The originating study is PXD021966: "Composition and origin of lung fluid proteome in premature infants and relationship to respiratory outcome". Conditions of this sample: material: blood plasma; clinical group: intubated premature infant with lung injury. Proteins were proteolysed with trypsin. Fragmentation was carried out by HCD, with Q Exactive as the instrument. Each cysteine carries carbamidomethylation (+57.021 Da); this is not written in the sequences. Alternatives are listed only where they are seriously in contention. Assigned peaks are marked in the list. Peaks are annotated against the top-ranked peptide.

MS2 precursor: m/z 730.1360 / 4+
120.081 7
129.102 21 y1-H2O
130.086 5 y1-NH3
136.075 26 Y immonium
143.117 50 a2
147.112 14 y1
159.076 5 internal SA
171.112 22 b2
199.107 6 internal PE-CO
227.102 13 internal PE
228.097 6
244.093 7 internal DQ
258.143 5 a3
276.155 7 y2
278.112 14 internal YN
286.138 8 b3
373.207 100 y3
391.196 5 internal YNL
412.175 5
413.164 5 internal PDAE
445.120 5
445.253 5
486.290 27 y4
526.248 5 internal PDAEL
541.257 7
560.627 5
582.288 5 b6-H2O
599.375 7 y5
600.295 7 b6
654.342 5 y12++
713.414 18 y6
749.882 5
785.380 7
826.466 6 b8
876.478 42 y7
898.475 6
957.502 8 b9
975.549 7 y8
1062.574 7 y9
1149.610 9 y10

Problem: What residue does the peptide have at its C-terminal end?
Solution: That is lysine (K).

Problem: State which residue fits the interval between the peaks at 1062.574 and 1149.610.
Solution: The peaks are 87.036 apart, matching serine (S) with residue mass 87.032.

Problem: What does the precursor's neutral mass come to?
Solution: Taking the proton mass 1.00728 off the m/z and then multiplying by 4 gives 2916.515 Da.

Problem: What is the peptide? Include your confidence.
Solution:
1. AVDQSVLLMKPDAELSASSVYNLLPEK	near certain

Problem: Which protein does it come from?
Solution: Alpha-2-macroglobulin (A2M, P01023), residues 599 to 625.

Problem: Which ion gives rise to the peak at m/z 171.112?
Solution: mz=171.112; ion=b2; description=the first 2 residues (AV), charge 1+

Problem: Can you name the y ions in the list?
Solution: y1, y2, y3, y4, y5, y6, y7, y8, y9, y10 and y12.

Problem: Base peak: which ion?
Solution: The ion y3 accounts for m/z 373.207: the last 3 residues (PEK), charge 1+.